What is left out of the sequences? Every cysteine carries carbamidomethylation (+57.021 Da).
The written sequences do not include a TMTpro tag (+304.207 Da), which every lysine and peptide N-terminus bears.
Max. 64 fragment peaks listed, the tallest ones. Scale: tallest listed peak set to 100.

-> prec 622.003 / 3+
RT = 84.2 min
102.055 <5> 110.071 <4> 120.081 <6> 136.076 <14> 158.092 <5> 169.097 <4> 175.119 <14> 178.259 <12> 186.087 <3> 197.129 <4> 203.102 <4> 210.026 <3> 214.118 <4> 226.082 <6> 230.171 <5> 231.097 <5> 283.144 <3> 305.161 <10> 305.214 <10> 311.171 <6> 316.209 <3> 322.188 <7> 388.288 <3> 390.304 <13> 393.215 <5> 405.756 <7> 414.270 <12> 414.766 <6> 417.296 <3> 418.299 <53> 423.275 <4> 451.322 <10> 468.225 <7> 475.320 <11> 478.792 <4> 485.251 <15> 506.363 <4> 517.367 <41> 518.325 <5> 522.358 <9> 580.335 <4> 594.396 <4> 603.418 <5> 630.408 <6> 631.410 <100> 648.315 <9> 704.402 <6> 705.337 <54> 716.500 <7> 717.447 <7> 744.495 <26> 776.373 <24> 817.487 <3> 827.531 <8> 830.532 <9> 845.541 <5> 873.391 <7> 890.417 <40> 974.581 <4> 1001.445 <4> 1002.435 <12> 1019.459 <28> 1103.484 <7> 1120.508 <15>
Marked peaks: {"y1 +R": 175.119, "y2 +F": 322.188, "y3 +Y": 485.251, "y4 +Y": 648.315, "y5 +G": 705.337, "y6 +A": 776.373, "y7 +N": 890.417, "y8 +E": 1019.459, "y9 +T": 1120.508, "b1 +I": 418.299, "b2 +V": 517.367, "b3 +N": 631.410, "b4 +L": 744.495, "b5 +T": 845.541, "b6 +E": 974.581, "y1-NH3": 158.092, "y2-NH3": 305.161, "y3-NH3": 468.225, "y7-NH3": 873.391, "y8-H2O": 1001.445, "y8-NH3": 1002.435, "y9-NH3": 1103.484, "b5-H2O": 827.531, "a1": 390.304, "a3": 603.418, "a4": 716.500, "int NA": 186.087, "int TE-CO": 203.102, "int VN": 214.118, "int TE": 231.097, "imm. E": 102.055, "imm. F": 120.081, "imm. Y": 136.076, "tag ion": 305.214}
ID: IVNLTENAGYYFR (99%)
Modified residues: only the fixed ones
Chemical formula: C80[13C]7H131N19[15N]2O24
Calculated mass: 1862.9851 Da
Intensity explained: 77%
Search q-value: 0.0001
Taxon: Mus musculus
Precursor neutral mass: 1862.987 Da

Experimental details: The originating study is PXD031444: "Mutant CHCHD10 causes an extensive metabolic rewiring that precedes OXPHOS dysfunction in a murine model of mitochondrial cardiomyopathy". The sample was sourced from Mus musculus. Experimental condition: material: heart. The protease used was trypsin. Precursors were fragmented using HCD; instrument: Orbitrap Fusion Lumos.